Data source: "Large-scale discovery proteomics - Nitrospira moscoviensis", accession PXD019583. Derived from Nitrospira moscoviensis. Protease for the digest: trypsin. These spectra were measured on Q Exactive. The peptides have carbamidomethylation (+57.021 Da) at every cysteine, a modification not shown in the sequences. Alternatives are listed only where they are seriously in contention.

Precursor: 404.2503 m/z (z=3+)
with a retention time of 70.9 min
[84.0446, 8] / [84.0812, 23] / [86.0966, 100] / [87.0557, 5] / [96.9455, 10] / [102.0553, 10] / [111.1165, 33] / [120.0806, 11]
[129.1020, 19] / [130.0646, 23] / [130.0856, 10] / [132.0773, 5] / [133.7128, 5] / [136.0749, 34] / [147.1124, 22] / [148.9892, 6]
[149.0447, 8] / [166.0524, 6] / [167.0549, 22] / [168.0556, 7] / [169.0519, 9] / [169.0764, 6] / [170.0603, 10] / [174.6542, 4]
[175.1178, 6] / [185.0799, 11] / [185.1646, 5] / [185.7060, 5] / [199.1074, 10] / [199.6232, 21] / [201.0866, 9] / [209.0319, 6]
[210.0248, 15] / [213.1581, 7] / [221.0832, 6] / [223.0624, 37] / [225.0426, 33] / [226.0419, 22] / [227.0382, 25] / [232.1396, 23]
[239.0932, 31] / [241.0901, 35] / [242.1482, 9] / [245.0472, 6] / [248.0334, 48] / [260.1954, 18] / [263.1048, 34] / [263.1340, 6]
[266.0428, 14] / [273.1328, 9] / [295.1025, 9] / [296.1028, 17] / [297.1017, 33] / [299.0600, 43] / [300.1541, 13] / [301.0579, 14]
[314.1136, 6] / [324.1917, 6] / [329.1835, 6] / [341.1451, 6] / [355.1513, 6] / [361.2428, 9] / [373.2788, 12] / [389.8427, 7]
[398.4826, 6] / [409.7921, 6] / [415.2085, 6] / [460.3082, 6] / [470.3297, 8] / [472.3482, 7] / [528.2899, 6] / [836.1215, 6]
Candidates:
1. LQSPLAEVILK	99%
Modifications: none
Formula: C56H99N13O16
Monoisotopic mass: 1209.7333 Da
Source protein: Uncharacterized protein (NITMOv2_3174, A0A0K2GF39)
Position in protein: 76-86
Organism: Nitrospira moscoviensis
Observed mass: 1209.729 Da
Order taken from the database: L1-Q2, P4-E7
Peak identities:
84.0446 → imm(E-H2O)
84.0812 → imm(K-NH3)
86.0966 → imm(L/I)
102.0553 → imm(E)
129.1020 → y1-H2O
130.0856 → y1-NH3
147.1124 → y1
242.1482 → b2
260.1954 → y2
329.1835 → b3
373.2788 → y3
472.3482 → y4